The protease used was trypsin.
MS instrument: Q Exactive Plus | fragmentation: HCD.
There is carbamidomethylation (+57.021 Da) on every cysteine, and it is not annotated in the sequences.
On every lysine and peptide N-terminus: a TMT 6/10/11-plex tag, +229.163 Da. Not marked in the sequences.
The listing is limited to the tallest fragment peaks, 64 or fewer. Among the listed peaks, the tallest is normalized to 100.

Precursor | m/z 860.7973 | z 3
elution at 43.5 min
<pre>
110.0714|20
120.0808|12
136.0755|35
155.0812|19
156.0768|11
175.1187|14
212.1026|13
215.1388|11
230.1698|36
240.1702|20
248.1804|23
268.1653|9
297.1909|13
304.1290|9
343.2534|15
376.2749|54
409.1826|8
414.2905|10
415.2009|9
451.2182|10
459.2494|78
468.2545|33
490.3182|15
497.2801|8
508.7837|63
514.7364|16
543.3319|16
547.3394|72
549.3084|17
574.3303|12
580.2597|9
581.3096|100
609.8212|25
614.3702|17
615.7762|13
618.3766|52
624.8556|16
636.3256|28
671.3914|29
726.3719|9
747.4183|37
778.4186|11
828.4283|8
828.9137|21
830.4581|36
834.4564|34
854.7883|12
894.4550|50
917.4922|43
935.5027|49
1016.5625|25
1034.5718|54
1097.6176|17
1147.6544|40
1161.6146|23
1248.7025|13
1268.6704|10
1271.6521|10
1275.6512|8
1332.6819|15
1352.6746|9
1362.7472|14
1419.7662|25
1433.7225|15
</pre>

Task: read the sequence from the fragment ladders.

The neutral mass of the precursor (m/z 860.7973, 3+) is 2579.370 Da.

y ladder, starting at 19.018 for water plus a proton, read from the C-terminus:
y1 376.2749: +357.2571 = K(+229.16)
y2 490.3182: +114.0433 = N
y3 547.3394: +57.0212 = G
y4 618.3766: +71.0372 = A
y5 747.4183: +129.0417 = E
y6 894.4550: +147.0367 = M(+15.99)
y? 1161.6146: +267.1596 = a stretch of undetermined residues
y? 1275.6512: +114.0366 = maybe N, or G + G
y? 1332.6819: +57.0307 = G
y? 1433.7225: +101.0406 = T
From the last y ion to the whole peptide (MH+): 1146.65 = a stretch of undetermined residues

b ladder from the N-terminus, baseline proton = 1.007:
b1 343.2534: +342.2461 = L/I with the terminal +229.16
b2 414.2905: +71.0371 = A
b3 543.3319: +129.0414 = E
b4 614.3702: +71.0383 = A
b5 671.3914: +57.0212 = G
b6 834.4564: +163.0650 = Y
b7 935.5027: +101.0463 = T
b8 1034.5718: +99.0691 = V
b9 1147.6544: +113.0826 = L/I
b10 1248.7025: +101.0481 = T
b? 1362.7472: +114.0447 = maybe N, or G + G
b? 1419.7662: +57.0190 = G

Across the two ladders, b 1362.7472 to the complement of y 1275.6512: 57.01 = G

The steps fix LAEAGYTVLTGGG<267.1596>M[Oxidation]EAGNK, where a mass stands for residues that they leave open. Read L as L or I.

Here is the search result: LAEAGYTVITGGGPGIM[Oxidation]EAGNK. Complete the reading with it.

267.1596 = PGI (calculated 267.158)
The peptide's calculated mass is 2579.367 Da.

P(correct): 0.99
Fragment matches: 376.2749 is y1, 490.3182 is y2, 547.3394 is y3, 618.3766 is y4, 747.4183 is y5, 894.4550 is y6, 1161.6146 is y9, 581.3096 is y9²⁺, 609.8212 is y10²⁺, 1275.6512 is y11, 1332.6819 is y12, 1433.7225 is y13, 343.2534 is b1, 414.2905 is b2, 543.3319 is b3, 614.3702 is b4, 671.3914 is b5, 834.4564 is b6, 935.5027 is b7, 1034.5718 is b8, 1147.6544 is b9, 1248.7025 is b10, 1362.7472 is b12, 1419.7662 is b13, 830.4581 is y6-CH4SO, 1097.6176 is y9-CH4SO, 549.3084 is y9-CH4SO²⁺, 1268.6704 is y12-CH4SO, 917.4922 is b7-H2O, 1016.5625 is b8-H2O, 854.7883 is precursor-H2O³⁺, 155.0812 is internal GP, 212.1026 is internal GGP, 215.1388 is internal IT, 268.1653 is internal PGI, 415.2009 is internal PGIM[Oxidation], 136.0755 is imm(Y), 230.1698 is intact tag